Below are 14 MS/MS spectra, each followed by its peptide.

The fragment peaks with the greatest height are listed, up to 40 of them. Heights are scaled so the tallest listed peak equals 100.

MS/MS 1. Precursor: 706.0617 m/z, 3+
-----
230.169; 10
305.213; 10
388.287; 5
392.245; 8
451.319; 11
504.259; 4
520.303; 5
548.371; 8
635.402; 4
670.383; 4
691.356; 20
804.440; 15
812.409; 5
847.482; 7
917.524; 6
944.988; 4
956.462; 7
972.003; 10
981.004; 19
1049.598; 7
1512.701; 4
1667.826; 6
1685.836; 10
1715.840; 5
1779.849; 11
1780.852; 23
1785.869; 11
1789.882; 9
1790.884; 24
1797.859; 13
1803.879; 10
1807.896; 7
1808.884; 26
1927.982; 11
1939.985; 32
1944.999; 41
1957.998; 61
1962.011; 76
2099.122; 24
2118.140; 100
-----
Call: [TMTpro]-DAEAIIPGPTPDSPK[TMTpro]
Reliability: 90%
Competing matches: none
PTMs: a TMTpro tag on the N-terminus and a TMTpro tag on K15
Theoretical neutral mass: 2115.1709 Da
Mass error: -3.6 ppm
Measured neutral mass: 2115.163 Da
Residues the ladder does not order: D1-A4, P7-T10, P11-D12
Annotated peaks: y1+ = 451.319, y2+ = 548.371, y3+ = 635.402, y5+ = 847.482, b4+ = 691.356, b5+ = 804.440, b6+ = 917.524, a1+ = 392.245, tag ion = 305.213

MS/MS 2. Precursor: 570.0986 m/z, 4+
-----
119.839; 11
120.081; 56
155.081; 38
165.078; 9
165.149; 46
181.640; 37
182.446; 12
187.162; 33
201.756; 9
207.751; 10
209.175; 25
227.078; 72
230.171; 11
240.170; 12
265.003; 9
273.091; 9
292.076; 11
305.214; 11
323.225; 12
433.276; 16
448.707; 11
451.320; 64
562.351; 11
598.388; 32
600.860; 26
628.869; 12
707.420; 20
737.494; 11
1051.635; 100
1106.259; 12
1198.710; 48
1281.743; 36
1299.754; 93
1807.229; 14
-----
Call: [TMTpro]-K[TMTpro]GAGEFTLPGLFK[TMTpro]
Reliability: 99%
Competing matches: none
PTMs: a TMTpro tag on the N-terminus, a TMTpro tag on K1 and a TMTpro tag on K13
Theoretical neutral mass: 2276.3714 Da
Mass error: -2.7 ppm
Measured neutral mass: 2276.365 Da
Residues the ladder does not order: K1-E5, P9-L11
Annotated peaks: y1+ = 451.320, y2+ = 598.388, y5++ = 433.276, b5+ = 1051.635, b6+ = 1198.710, b7+ = 1299.754, b7-H2O+ = 1281.743, internal PG = 155.081, imm(F) = 120.081, tag ion = 305.214

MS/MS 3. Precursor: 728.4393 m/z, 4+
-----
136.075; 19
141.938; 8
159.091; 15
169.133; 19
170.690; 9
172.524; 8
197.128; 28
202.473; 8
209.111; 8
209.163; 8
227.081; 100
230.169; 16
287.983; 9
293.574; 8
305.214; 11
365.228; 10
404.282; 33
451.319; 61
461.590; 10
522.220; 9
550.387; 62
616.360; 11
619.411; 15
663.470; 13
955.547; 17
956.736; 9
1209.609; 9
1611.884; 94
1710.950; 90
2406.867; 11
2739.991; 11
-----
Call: [TMTpro]-VPDIGDYK[TMTpro]DVPVIEVLVK[TMTpro]
Reliability: 90%
Competing matches: none
PTMs: a TMTpro tag on the N-terminus, a TMTpro tag on K8 and a TMTpro tag on K18
Theoretical neutral mass: 2909.7299 Da
Mass error: -0.6 ppm
Measured neutral mass: 2909.728 Da
Residues the ladder does not order: P2-D3, I4-D9, P11-V15
Annotated peaks: y1+ = 451.319, y2+ = 550.387, y3+ = 663.470, b1+ = 404.282, b3+ = 616.360, b9+ = 1611.884, b10+ = 1710.950, internal VP-CO = 169.133, internal VP = 197.128, imm(Y) = 136.075, tag ion = 305.214

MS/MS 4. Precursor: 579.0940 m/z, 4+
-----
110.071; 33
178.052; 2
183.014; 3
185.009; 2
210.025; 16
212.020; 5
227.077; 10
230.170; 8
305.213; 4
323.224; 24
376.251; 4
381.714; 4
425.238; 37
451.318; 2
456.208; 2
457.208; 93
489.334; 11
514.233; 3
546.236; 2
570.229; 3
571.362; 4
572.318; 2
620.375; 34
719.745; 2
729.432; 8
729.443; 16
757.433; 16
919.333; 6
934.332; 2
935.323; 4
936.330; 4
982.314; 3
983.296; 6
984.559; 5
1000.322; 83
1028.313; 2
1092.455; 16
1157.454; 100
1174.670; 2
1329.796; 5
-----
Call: [TMTpro]-AIMHVQSTSNGK[TMTpro]K[TMTpro]
Reliability: 99%
Competing matches: none
PTMs: a TMTpro tag on the N-terminus, a TMTpro tag on K12 and a TMTpro tag on K13
Theoretical neutral mass: 2312.3456 Da
Mass error: +0.5 ppm
Measured neutral mass: 2312.347 Da
Residues the ladder does not order: S7-T8, S9-K12
Annotated peaks: y1+ = 451.318, y5++ = 571.362, y7+ = 1329.796, y8++ = 729.432, b1+ = 376.251, b2+ = 489.334, b3+ = 620.375, b4+ = 757.433, b6+ = 984.559, a4+ = 729.443, imm(H) = 110.071, tag ion = 305.213

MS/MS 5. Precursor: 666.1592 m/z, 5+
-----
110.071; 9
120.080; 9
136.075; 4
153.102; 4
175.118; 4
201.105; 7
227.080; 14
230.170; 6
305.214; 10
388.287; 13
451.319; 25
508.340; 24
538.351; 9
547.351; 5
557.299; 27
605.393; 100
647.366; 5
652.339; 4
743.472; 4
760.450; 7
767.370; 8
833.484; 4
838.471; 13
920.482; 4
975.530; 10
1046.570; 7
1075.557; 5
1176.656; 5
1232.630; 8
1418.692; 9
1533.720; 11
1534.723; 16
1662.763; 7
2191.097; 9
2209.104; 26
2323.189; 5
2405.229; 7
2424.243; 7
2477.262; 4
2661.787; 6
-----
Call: [TMTpro]-HDPLAHAGEADDEGGK[TMTpro]LTAPMPGK[TMTpro]
Reliability: 99%
Competing matches: none
PTMs: a TMTpro tag on the N-terminus, a TMTpro tag on K16 and a TMTpro tag on K24
Theoretical neutral mass: 3325.7547 Da
Mass error: +1.5 ppm
Measured neutral mass: 3325.760 Da
Residues the ladder does not order: H1-D2, P3-A5, G8-E9, G14-K16, L17-A19, P20-M21
Annotated peaks: y1+ = 451.319, y2+ = 508.340, y3+ = 605.393, y5+ = 833.484, b2+ = 557.299, b5+ = 838.471, b6+ = 975.530, b7+ = 1046.570, b9+ = 1232.630, b10++ = 652.339, b11+ = 1418.692, b12+ = 1533.720, b12++ = 767.370, b13+ = 1662.763, b16+ = 2209.104, b16-H2O+ = 2191.097, b18-H2O+ = 2405.229, b19-NH3+ = 2477.262, internal GGK[TMTpro] = 547.351, imm(H) = 110.071, tag ion = 305.214, b12+ iso1 = 1534.723

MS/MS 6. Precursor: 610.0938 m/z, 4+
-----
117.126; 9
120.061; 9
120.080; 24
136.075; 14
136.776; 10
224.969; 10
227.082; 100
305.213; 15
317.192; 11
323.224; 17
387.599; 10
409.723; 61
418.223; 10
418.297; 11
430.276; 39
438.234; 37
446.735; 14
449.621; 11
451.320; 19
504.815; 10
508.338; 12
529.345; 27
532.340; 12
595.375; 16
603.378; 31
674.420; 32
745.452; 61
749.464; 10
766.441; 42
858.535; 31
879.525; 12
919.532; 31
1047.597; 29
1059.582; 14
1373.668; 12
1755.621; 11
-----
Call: [TMTpro]-INAAALMNSSLQGGYLVIAAR
Reliability: 99%
Competing matches: none
PTMs: a TMTpro tag on the N-terminus
Theoretical neutral mass: 2436.3484 Da
Mass error: -0.9 ppm
Measured neutral mass: 2436.346 Da
Residues the ladder does not order: M7-L11, G13-L16, A19-R21
Annotated peaks: y3+ = 317.192, y4+ = 430.276, y5+ = 529.345, y9+ = 919.532, y10+ = 1047.597, b1+ = 418.297, b2+ = 532.340, b3+ = 603.378, b4+ = 674.420, b5+ = 745.452, b6+ = 858.535, imm(Y) = 136.075, tag ion = 305.213

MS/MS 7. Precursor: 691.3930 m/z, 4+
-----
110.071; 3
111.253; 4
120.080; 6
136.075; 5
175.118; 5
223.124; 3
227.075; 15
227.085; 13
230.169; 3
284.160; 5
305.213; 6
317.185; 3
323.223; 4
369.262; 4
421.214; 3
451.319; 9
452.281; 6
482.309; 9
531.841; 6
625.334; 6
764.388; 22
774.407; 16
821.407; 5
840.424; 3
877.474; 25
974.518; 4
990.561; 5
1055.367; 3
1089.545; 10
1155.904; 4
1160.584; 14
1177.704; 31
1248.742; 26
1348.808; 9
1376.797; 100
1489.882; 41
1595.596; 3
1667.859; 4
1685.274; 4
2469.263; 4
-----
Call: [TMTpro]-K[TMTpro]PEVDAQLIADSITQQLER
Reliability: 99%
Competing matches: none
PTMs: a TMTpro tag on the N-terminus and a TMTpro tag on K1
Theoretical neutral mass: 2761.5471 Da
Mass error: -1.5 ppm
Measured neutral mass: 2761.543 Da
Residues the ladder does not order: P2-E3, S12-I13, T14-E18
Annotated peaks: y1+ = 175.118, y6+ = 774.407, y8+ = 974.518, y9+ = 1089.545, y10+ = 1160.584, b1++ = 369.262, b3++ = 482.309, b4++ = 531.841, b5+ = 1177.704, b6+ = 1248.742, b7+ = 1376.797, b8+ = 1489.882, a7+ = 1348.808, tag ion = 305.213

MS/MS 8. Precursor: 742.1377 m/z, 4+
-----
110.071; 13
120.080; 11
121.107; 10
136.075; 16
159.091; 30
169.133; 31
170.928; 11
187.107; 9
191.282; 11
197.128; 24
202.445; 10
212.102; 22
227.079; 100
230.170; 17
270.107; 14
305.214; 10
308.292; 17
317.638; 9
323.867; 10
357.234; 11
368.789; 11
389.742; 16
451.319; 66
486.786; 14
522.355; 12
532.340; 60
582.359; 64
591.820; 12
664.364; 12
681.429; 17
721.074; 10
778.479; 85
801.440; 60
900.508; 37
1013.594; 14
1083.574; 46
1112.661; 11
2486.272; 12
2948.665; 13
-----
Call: [TMTpro]-VQPGDVLVADM[Oxidation]TDPNWEPVMK[TMTpro]
Reliability: 90%
Competing matches: none
PTMs: a TMTpro tag on the N-terminus, oxidation on M11 and a TMTpro tag on K21
Theoretical neutral mass: 2964.5222 Da
Mass error: -0.2 ppm
Measured neutral mass: 2964.522 Da
Residues the ladder does not order: V1-Q2, P3-D5, A9-E17
Annotated peaks: y1+ = 451.319, y2+ = 582.359, y3+ = 681.429, y4+ = 778.479, y4++ = 389.742, b2+ = 532.340, b5+ = 801.440, b6+ = 900.508, b7+ = 1013.594, b8+ = 1112.661, internal PV-CO = 169.133, internal PV = 197.128, internal PN = 212.102, internal PGD = 270.107, imm(W) = 159.091, tag ion = 305.214

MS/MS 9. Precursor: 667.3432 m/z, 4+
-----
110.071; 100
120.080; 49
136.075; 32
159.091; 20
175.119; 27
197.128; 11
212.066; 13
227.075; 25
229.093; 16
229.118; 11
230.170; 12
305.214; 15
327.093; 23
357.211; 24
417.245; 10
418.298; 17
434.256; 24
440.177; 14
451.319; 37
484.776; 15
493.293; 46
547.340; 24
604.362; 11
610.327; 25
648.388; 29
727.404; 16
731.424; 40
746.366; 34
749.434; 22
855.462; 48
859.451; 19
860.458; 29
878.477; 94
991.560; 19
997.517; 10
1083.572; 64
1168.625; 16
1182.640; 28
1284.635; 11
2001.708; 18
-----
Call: [TMTpro]-STPHAGLEANTTWHLVDDIER
Reliability: 90%
Competing matches: none
PTMs: a TMTpro tag on the N-terminus
Theoretical neutral mass: 2665.3421 Da
Mass error: +0.6 ppm
Measured neutral mass: 2665.344 Da
Residues the ladder does not order: S1-T2, P3-H4, A5-G6, E8-A9, N10-H14, V16-D18, I19-E20
Annotated peaks: y1+ = 175.119, y3+ = 417.245, y6+ = 746.366, y7+ = 859.451, b2+ = 493.293, b4+ = 727.404, b6+ = 855.462, b7++ = 484.776, b9+ = 1168.625, imm(H) = 110.071, imm(W) = 159.091, tag ion = 305.214

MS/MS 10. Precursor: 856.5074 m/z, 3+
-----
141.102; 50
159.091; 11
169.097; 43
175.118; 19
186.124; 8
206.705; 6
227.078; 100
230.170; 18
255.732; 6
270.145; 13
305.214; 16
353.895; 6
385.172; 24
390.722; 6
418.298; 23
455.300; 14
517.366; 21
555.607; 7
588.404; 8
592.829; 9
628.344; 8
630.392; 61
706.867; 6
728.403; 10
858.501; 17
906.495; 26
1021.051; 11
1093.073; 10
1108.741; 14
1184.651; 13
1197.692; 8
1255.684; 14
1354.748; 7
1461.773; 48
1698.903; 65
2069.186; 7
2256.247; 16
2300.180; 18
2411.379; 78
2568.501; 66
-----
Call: [TMTpro]-LVASK[TMTpro]PFATADLDTGLIAR
Reliability: 90%
Competing matches: none
PTMs: a TMTpro tag on the N-terminus and a TMTpro tag on K5
Theoretical neutral mass: 2566.4980 Da
Mass error: +0.9 ppm
Measured neutral mass: 2566.500 Da
Residues the ladder does not order: S4-D11, L12-D13, T14-A18
Annotated peaks: y1+ = 175.118, y6+ = 630.392, y8+ = 858.501, b1+ = 418.298, b2+ = 517.366, b3+ = 588.404, y4-NH3+ = 455.300, tag ion = 305.214

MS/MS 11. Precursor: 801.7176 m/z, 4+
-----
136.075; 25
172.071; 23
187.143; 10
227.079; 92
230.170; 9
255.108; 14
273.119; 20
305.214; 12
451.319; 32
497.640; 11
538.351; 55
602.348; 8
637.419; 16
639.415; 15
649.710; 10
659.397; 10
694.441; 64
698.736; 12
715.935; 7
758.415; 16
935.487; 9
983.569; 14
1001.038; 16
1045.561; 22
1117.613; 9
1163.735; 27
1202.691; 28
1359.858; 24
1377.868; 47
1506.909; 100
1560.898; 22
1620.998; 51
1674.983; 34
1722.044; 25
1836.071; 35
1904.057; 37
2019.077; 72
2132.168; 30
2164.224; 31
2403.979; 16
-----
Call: [TMTpro]-K[TMTpro]LNAQLTELTDQQAAYIGVSK[TMTpro]
Reliability: 90%
Competing matches: none
PTMs: a TMTpro tag on the N-terminus, a TMTpro tag on K1 and a TMTpro tag on K21
Theoretical neutral mass: 3202.8383 Da
Mass error: +0.9 ppm
Measured neutral mass: 3202.841 Da
Residues the ladder does not order: K1-Q5, L6-T7, L9-D11, Q12-I17
Annotated peaks: y1+ = 451.319, y2+ = 538.351, y3+ = 637.419, y4+ = 694.441, b5+ = 1163.735, b7+ = 1377.868, b8+ = 1506.909, b11+ = 1836.071, b7-H2O+ = 1359.858, imm(Y) = 136.075, tag ion = 305.214

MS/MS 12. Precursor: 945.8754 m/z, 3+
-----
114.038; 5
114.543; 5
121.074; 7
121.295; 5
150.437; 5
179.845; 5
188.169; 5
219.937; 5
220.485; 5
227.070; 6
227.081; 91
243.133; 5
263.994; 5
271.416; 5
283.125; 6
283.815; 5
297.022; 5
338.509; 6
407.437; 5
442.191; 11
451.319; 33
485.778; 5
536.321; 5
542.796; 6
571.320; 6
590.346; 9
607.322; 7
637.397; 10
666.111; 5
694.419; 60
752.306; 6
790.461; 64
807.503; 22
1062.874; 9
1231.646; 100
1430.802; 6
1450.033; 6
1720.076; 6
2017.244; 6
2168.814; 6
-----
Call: [TMTpro]-GLDLSPTNELLIEESLLGWK[TMTpro]
Reliability: 90%
Competing matches: none
PTMs: a TMTpro tag on the N-terminus and a TMTpro tag on K20
Theoretical neutral mass: 2834.5927 Da
Mass error: +4.1 ppm
Measured neutral mass: 2834.604 Da
Residues the ladder does not order: G1-D3, L4-S5, P6-E9, L10-L16
Annotated peaks: y1+ = 451.319, y2+ = 637.397, y3+ = 694.419, y4+ = 807.503, b3+ = 590.346, b5+ = 790.461, b9+ = 1231.646, internal EL = 243.133, internal PTNE = 442.191

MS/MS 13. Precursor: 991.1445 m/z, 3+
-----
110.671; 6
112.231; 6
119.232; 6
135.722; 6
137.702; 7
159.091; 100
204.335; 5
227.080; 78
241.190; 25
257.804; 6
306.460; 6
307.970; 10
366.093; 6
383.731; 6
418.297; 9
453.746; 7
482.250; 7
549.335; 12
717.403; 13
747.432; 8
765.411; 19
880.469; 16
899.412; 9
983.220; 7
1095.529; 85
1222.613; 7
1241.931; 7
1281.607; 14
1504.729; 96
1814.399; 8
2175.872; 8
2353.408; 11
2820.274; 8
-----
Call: [TMTpro]-LMTDSQDWWPADFGHYGPQFIR
Reliability: 90%
Competing matches: none
PTMs: a TMTpro tag on the N-terminus
Theoretical neutral mass: 2970.4084 Da
Mass error: +1.1 ppm
Measured neutral mass: 2970.412 Da
Residues the ladder does not order: T3-D4, S5-D7, P10-H15, G17-R22
Annotated peaks: y6+ = 717.403, y7+ = 880.469, y13+ = 1504.729, b1+ = 418.297, b2+ = 549.335, b4+ = 765.411, b7+ = 1095.529, b8+ = 1281.607, imm(W) = 159.091

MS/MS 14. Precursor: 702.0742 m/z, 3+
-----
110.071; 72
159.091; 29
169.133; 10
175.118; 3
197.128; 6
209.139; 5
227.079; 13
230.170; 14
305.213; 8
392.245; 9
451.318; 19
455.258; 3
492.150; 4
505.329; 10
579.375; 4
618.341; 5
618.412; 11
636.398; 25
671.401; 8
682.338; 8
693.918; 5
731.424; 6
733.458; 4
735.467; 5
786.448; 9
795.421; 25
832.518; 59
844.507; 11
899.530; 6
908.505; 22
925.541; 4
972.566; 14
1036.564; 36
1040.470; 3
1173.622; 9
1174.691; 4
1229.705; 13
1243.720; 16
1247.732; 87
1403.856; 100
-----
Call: [TMTpro]-M[Oxidation]ETILQHVPVGQK[TMTpro]
Reliability: 99%
Competing matches: none
PTMs: a TMTpro tag on the N-terminus, oxidation on M1 and a TMTpro tag on K13
Theoretical neutral mass: 2103.2007 Da
Mass error: +0.0 ppm
Measured neutral mass: 2103.201 Da
Residues the ladder does not order: M1-T3
Annotated peaks: y1+ = 451.318, y2+ = 579.375, y3+ = 636.398, y4+ = 735.467, y5+ = 832.518, b3+ = 682.338, b4+ = 795.421, b5+ = 908.505, b6+ = 1036.564, b7+ = 1173.622, b3-CH4SO+ = 618.341, b4-CH4SO+ = 731.424, b5-CH4SO+ = 844.507, b6-CH4SO+ = 972.566, internal VP-CO = 169.133, internal VP = 197.128, imm(H) = 110.071, tag ion = 305.213

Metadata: Protease for the digest: trypsin. Acquisition was done on Orbitrap Exploris 480. Multiply charged fragments may be listed at their singly charged m/z, since the data were charge-deconvoluted.